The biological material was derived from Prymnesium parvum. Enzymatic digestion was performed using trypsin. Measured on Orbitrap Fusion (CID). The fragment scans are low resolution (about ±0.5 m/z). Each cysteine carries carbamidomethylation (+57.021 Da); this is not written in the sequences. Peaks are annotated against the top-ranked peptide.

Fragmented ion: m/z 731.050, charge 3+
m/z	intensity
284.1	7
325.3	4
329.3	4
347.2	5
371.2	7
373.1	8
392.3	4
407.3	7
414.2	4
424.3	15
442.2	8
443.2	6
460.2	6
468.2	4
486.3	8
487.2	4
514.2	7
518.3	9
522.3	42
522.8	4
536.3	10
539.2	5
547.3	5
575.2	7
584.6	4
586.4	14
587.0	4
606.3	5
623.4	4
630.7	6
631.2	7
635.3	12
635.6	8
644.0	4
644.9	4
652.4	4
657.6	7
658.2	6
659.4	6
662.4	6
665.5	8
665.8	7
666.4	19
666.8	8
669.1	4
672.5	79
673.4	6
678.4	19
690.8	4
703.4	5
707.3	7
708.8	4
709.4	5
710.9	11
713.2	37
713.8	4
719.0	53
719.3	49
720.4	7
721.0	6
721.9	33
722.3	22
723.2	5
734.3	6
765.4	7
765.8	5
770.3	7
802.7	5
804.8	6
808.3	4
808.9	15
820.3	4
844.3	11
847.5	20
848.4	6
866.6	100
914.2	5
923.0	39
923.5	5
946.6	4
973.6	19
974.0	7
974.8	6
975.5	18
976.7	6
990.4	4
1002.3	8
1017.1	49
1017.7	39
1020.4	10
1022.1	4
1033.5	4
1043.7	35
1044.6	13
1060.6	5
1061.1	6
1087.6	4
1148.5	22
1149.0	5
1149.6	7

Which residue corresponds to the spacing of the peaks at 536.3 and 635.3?
Measured gap 99.0 versus residue mass 99.1: a match to valine (V).

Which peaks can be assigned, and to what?
y16(2+)	866.6
b14(2+) or y19-H2O(3+)	672.5
y19(2+)	1017.1
y9(2+)	522.3
y17(2+)	923.0
y9	1043.7
b12	1148.5
y7	847.5
y18(2+)	973.6
y19(3+)	678.4
y15(2+)	808.9
y7(2+)	424.3
y10(2+)	586.4
y9 13C	1044.6
y5	635.3
b9-H2O	844.3
b11	1020.4
y4	536.3
y4-H2O	518.3
b11-H2O	1002.3
y3	407.3
y6	734.3
b5	460.2
b7	662.4
y7 13C	848.4
b4	347.2
y8	946.6

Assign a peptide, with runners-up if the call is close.
  ASSTLDSAESAKPVIVVEPYK (confidence 99%)

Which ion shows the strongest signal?
Ion: y16(2+). m/z: 866.6. Corresponds to the last 16 residues (DSAESAKPVIVVEPYK), charge 2+.

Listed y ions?
y3, y4, y5, y6, y7, y8, y9, y10, y15, y16, y17, y18 and y19.